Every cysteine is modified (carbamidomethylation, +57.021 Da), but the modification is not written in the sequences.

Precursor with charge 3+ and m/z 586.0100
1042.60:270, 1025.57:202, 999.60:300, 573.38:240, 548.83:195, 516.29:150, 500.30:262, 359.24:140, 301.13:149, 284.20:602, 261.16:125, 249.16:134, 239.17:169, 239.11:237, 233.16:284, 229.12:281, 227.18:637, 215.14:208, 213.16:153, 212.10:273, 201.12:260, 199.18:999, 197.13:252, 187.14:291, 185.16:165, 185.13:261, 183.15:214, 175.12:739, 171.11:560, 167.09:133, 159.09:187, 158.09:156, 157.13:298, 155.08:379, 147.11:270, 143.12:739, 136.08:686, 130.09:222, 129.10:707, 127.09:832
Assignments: -
Candidate: unassigned
Neutral mass: 1755.008 Da

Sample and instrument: Protease used: trypsin. How were the ions fragmented? By HCD.